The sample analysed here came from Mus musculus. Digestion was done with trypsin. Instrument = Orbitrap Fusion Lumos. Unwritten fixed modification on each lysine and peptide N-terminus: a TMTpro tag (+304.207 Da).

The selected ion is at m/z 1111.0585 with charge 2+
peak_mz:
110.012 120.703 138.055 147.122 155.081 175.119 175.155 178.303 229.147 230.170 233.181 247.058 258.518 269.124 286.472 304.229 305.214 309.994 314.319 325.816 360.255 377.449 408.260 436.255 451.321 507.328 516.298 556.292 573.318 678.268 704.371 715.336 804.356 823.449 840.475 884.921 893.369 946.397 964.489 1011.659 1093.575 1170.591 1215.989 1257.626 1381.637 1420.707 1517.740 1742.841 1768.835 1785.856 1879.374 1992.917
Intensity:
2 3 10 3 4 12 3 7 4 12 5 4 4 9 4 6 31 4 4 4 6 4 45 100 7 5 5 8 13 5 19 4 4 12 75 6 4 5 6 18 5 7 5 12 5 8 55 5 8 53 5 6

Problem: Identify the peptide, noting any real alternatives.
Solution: {"MPGNPYSSNEPGIGPLMR": "99%"}

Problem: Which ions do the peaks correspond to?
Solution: 175.119 [y(1)], 516.298 [y(4)], 573.318 [y(5)], 840.475 [y(8)], 1170.591 [y(11)], 1257.626 [y(12)], 1517.740 [y(14)], 1785.856 [y(17)], 436.255 [b(1)], 704.371 [b(4)], 964.489 [b(6)], 1381.637 [b(10)], 556.292 [y(5)-NH3], 823.449 [y(8)-NH3], 1768.835 [y(17)-NH3], 884.921 [y(17)-NH3(2+)], 408.260 [a(1)], 155.081 [internal PG], 269.124 [internal PGN], 678.268 [internal PYSSNE], 305.214 [whole tag]